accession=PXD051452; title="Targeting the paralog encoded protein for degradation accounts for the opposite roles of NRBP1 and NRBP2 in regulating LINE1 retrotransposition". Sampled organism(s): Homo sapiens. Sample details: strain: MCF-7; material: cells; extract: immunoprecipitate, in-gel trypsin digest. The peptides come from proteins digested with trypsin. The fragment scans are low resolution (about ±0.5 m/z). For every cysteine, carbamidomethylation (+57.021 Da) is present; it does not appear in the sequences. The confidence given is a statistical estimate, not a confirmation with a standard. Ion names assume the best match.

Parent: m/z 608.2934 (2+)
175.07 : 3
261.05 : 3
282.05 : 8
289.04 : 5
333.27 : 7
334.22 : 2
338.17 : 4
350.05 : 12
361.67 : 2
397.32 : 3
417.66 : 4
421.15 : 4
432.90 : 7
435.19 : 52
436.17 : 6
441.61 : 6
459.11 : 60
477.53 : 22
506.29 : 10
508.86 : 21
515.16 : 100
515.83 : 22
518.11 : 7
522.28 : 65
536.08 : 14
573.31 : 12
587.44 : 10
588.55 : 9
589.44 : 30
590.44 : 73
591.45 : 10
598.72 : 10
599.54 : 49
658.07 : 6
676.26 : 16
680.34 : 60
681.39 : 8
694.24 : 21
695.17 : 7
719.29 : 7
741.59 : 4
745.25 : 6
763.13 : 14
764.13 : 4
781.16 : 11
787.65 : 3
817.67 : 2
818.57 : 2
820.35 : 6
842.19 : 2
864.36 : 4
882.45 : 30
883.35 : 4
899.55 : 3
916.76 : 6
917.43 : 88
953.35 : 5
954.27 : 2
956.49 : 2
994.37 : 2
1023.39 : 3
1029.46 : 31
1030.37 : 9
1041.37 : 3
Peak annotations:
m/z 515.16: y8(2+)
m/z 522.28: y4
m/z 680.34: y6
m/z 435.19: y3
m/z 599.54: precursor-18(2+)
m/z 1029.46: y8
m/z 882.45: y7
m/z 694.24: b6
m/z 676.26: b6-18
m/z 536.08: b4
m/z 506.29: y8-18(2+)
m/z 1030.37: y8 isotope
m/z 681.39: y6 isotope
m/z 695.17: b6 isotope
m/z 436.17: y3 isotope
m/z 864.36: y7-18
m/z 883.35: y7 isotope
m/z 338.17: y2
m/z 1041.37: b9
m/z 1023.39: b9-18
m/z 175.07: y1
Candidate: SVFW[+15.9949]ASSPYR - 90%
Modified residues: oxidation on W4
Precursor error: +0.2 ppm
Bond coverage: 7 of 9
Organism: Homo sapiens
Neutral mass: 1214.572 Da
Order not fixed by the main ion series: S1-V2, A5-S6